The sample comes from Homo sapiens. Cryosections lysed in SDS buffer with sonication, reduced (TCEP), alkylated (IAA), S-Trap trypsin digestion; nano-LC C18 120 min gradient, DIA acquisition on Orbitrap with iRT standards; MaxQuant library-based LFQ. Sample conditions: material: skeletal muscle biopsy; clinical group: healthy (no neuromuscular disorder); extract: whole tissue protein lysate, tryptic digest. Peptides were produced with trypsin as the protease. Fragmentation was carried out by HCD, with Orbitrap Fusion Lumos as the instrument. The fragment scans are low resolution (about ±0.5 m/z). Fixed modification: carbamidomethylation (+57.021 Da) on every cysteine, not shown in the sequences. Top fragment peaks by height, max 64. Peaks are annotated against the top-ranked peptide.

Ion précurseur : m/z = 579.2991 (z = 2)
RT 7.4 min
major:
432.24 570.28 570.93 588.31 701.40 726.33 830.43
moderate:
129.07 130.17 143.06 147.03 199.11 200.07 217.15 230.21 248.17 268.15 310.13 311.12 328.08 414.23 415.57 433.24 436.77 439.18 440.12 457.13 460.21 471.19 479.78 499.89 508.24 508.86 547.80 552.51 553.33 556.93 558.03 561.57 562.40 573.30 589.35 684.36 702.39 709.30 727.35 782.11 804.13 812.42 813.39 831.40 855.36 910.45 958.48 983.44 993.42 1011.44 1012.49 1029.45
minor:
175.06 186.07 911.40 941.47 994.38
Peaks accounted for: 147.03 (y1), 248.17 (y2), 432.24 (y4), 588.31 (y5), 701.40 (y6), 830.43 (y7), 958.48 (y8), 479.78 (y8++), 508.24 (y9++), 143.06 (b1), 200.07 (b2), 328.08 (b3), 457.13 (b4), 726.33 (b6), 910.45 (b8), 1011.44 (b9), 129.07 (y1-H2O), 230.21 (y2-H2O), 414.23 (y4-H2O), 684.36 (y6-NH3), 812.42 (y7-H2O), 941.47 (y8-NH3), 310.13 (b3-H2O), 439.18 (b4-H2O), 440.12 (b4-NH3), 709.30 (b6-NH3), 993.42 (b9-H2O), 983.44 (a9), 570.28 (precursor-H2O++), 433.24 (y4 iso1), 589.35 (y5 iso1), 702.39 (y6 iso1), 727.35 (b6 iso1), 831.40 (y7 iso1), 911.40 (b8 iso1), 1012.49 (b9 iso1)
Match: [Formyl]-NGQEIRPSTK [70%]